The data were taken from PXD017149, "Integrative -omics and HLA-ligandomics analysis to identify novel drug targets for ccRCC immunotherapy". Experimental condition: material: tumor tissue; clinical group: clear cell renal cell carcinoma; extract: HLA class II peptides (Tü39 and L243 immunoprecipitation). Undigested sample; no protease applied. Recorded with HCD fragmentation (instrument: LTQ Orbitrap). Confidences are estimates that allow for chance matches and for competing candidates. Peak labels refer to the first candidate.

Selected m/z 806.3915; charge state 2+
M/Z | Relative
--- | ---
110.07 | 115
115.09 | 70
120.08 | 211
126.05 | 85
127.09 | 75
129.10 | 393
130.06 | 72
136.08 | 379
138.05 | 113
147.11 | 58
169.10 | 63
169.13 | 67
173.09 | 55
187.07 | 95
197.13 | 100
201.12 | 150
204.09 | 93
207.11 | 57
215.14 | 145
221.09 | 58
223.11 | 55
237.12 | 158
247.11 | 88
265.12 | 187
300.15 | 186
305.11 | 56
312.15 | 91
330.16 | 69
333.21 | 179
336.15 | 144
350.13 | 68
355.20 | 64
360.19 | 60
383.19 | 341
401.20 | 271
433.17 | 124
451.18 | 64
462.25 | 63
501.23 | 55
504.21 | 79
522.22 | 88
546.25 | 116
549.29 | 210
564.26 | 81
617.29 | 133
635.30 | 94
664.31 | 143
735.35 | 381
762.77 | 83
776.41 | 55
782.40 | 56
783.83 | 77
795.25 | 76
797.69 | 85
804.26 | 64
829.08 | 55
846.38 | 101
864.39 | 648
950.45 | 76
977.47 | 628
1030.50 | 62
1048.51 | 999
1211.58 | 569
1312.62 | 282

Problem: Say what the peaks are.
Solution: y1 +K at 147.11; y3 +SV at 333.21; y4 +E at 462.25; y5 +S at 549.29; y6 +D at 664.31; y7 +A at 735.35; y8 +E at 864.39; y9 +I at 977.47; y10 +A at 1048.51; y11 +Y at 1211.58; y12 +T at 1312.62; b2 +AD at 187.07; b3 +I at 300.15; b4 +T at 401.20; b5 +Y at 564.26; b6 +A at 635.30; y1-H2O at 129.10; y8-H2O at 846.38; y10-H2O at 1030.50; b4-H2O at 383.19; b5-H2O at 546.25; b6-H2O at 617.29; int IT-H2O at 197.13; int IT at 215.14; int TY-CO at 237.12; int TY-H2O at 247.11; int TY at 265.12; int DIT-H2O at 312.15; int DIT at 330.16; int TYA at 336.15; imm. Y at 136.08

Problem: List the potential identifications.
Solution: ADITYAIEADSESVK
Estimated confidence: 0.99
Not ruled out: -

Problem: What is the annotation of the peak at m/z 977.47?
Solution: Assignment for m/z 977.47: y9, i.e. the last 9 residues (IEADSESVK), charge 1+.